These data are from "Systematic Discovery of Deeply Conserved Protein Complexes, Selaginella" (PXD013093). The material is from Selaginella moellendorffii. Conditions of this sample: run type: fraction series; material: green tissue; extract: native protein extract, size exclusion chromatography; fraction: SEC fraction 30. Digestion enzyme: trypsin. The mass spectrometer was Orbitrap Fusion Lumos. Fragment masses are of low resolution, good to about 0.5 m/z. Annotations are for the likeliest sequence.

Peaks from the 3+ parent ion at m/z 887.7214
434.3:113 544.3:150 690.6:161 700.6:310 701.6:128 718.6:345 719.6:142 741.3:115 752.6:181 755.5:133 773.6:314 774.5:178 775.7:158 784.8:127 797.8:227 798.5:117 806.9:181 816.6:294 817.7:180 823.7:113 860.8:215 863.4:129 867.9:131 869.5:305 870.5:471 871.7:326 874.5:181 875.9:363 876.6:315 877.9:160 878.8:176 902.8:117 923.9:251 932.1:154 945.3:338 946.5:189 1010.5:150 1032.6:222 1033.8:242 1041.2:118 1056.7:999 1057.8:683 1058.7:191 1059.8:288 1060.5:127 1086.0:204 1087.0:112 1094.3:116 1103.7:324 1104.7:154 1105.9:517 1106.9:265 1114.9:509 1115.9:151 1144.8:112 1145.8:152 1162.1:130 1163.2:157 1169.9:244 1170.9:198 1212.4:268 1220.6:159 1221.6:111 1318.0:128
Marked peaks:
mz,ion
434.3,b4
544.3,y4
755.5,b7-18
773.6,b7
774.5,b7+i
816.6,y7
817.7,y7+i
923.9,b16^2
945.3,y16^2
1032.6,y9
1059.8,b19^2
1103.7,y10
1104.7,y10+i
1114.9,y19^2
Likeliest peptide: GM[Oxidation]QTPLEFFNEFTADTGNTSYM[Oxidation]K
Estimated confidence: 0.90
PTMs: oxidation on M2 and oxidation on M22
Calculated mass: 2660.1411 Da
Mass error: +0.5 ppm
Share of listed intensity explained: 24%
Precursor neutral mass: 2660.142 Da
Order taken from the database: G1-T4, P5-E7, F8-T13, D15-T16, G17-T19, S20-K23